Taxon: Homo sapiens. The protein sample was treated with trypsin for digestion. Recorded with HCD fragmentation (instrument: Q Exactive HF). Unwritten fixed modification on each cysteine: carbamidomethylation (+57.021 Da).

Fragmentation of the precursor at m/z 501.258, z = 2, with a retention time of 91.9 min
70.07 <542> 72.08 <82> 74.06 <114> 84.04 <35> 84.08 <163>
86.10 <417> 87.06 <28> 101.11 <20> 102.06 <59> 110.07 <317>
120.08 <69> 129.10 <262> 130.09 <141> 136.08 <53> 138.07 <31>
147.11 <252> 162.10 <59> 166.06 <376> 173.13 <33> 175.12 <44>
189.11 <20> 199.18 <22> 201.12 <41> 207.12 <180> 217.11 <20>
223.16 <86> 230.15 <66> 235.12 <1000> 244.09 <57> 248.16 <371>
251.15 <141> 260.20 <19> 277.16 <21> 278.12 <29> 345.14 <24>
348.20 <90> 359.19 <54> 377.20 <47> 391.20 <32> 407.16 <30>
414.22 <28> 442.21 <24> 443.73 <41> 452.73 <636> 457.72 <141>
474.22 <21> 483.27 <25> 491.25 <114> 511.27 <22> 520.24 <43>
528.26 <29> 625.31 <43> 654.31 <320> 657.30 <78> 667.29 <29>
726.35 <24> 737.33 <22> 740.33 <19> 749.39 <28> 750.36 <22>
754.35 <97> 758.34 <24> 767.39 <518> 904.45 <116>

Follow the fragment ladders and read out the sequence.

The neutral mass is 1000.501 Da for the 2+ precursor at m/z 501.258.

y ions, from the C-terminus, starting at water plus a proton (19.018):
y1 147.11: +128.09 = K
y2 248.16: +101.05 = T
y3 377.20: +129.04 = E
y4 491.25: +114.05 = N
y5 654.31: +163.06 = Y
y6 767.39: +113.08 = L/I
y7 904.45: +137.06 = H
Going from the last y ion to the whole peptide (MH+): 97.06 = P

b ladder (N-terminus first), start = proton (1.007):
b2 235.12: +234.11 = perhaps A + Y, or F + S, or H + P (order unknown)
b3 348.20: +113.08 = L/I
b4 511.27: +163.07 = Y
b5 625.31: +114.04 = N
b6 754.35: +129.04 = E
The whole peptide (MH+ - H2O) lies 229.15 above the last b ion, matching perhaps K + T (order unknown)

The peptide assignment is PHLYNETK, for which the calculated mass is 1000.498 Da. The steps do not tell L from I, so the letters chosen there are not shown by the ladders.

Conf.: 0.99
Fragment assignments:
ion	m/z
immonium P	70.07
immonium T	74.06
immonium E-H2O	84.04
immonium K-NH3	84.08
immonium L/I	86.10
immonium N	87.06
immonium K	101.11
immonium E	102.06
immonium H	110.07
y1-H2O	129.10
y1-NH3	130.09
immonium Y	136.08
y1	147.11
a2	207.12
b2-H2O	217.11
internal-HL-CO	223.16
y2-H2O	230.15
b2	235.12
internal-NE	244.09
y2	248.16
internal-HL	251.15
internal-LY	277.16
internal-YN	278.12
internal-NET	345.14
b3	348.20
y3-H2O	359.19
y3	377.20
internal-LYN	391.20
internal-YNE	407.16
internal-HLY	414.22
y7-H2O^2	443.73
y7^2	452.73
y4-NH3	474.22
y4	491.25
b4	511.27
internal-LYNE	520.24
internal-HLYN	528.26
b5	625.31
y5	654.31
b6-NH3	737.33
y6-H2O	749.39
y6-NH3	750.36
b6	754.35
y6	767.39
y7	904.45